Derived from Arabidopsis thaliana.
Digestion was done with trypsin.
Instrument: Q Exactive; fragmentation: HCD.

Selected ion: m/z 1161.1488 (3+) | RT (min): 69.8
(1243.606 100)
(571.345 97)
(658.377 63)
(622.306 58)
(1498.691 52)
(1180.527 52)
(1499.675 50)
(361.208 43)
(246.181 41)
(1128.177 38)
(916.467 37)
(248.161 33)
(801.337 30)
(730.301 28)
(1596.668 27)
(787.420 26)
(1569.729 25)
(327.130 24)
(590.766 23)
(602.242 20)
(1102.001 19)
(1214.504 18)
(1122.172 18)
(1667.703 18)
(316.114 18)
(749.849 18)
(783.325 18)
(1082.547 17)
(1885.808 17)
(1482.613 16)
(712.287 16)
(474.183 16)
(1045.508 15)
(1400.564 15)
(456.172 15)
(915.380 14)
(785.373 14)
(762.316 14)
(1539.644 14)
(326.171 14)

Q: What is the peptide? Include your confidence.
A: ESQEQQANNNADAVDEAAGS[+79.9663]EPTEEESPIDVK
How sure: 99%

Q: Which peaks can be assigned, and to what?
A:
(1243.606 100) [y11+]
(571.345 97) [y5+]
(658.377 63) [y6+]
(622.306 58) [y11++]
(1498.691 52) [y14-H3PO4+]
(1180.527 52) [unknown]
(1499.675 50) [unknown]
(361.208 43) [y3+]
(246.181 41) [y2+]
(1128.177 38) [unknown]
(916.467 37) [y8+]
(248.161 33) [unknown]
(801.337 30) [b7+]
(730.301 28) [b6+]
(1596.668 27) [y14+]
(787.420 26) [y7+]
(1569.729 25) [y15-H3PO4+]
(327.130 24) [b3-H2O+]
(590.766 23) [unknown]
(602.242 20) [b5+]
(1102.001 19) [unknown]
(1214.504 18) [b11+]
(1122.172 18) [unknown]
(1667.703 18) [y15+]
(316.114 18) [internal DEA]
(749.849 18) [y14-H3PO4++]
(783.325 18) [b7-H2O+]
(1082.547 17) [unknown]
(1885.808 17) [unknown]
(1482.613 16) [b14-NH3+]
(712.287 16) [b6-H2O+]
(474.183 16) [b4+]
(1045.508 15) [y9+]
(1400.564 15) [b13+]
(456.172 15) [b4-H2O+]
(915.380 14) [b8+]
(785.373 14) [y15-H3PO4++]
(762.316 14) [unknown]
(1539.644 14) [y13+]
(326.171 14) [internal PID]

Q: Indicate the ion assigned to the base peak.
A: mz=1243.606; ion=y11+; description=the last 11 residues (PTEEESPIDVK), charge 1+